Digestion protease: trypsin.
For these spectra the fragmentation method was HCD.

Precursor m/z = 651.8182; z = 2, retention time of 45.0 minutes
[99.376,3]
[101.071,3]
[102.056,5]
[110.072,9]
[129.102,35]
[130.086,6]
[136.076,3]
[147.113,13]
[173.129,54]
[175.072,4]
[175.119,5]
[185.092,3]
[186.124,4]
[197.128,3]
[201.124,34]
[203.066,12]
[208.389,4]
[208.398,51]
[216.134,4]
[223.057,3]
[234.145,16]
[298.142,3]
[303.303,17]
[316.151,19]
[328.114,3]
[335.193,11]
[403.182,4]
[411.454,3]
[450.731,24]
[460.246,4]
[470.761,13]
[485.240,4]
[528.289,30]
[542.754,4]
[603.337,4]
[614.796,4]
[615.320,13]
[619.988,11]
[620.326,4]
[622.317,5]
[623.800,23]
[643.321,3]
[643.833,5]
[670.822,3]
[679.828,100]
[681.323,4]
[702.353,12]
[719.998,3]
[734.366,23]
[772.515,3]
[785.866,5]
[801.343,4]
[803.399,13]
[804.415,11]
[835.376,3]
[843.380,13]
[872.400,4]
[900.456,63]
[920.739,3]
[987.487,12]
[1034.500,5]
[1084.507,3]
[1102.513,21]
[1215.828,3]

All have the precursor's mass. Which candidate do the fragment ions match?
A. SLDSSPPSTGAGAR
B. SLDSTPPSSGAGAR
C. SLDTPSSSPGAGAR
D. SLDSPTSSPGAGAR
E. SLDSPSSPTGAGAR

D. b and y ions with a match: 9 for A, 10 for B, 9 for C, 13 for D and 10 for E.

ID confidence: confident
Identified fragments:
175.119	y1
528.289	y6
615.320	y7
702.353	y8
803.399	y9
900.456	y10
450.731	y10++
987.487	y11
1102.513	y12
201.124	b2
316.151	b3
403.182	b4
872.400	b9
485.240	y11-H2O++
1084.507	y12-H2O
542.754	y12-H2O++
298.142	b3-H2O
173.129	a2
175.072	internal SS
185.092	internal SP
203.066	internal DS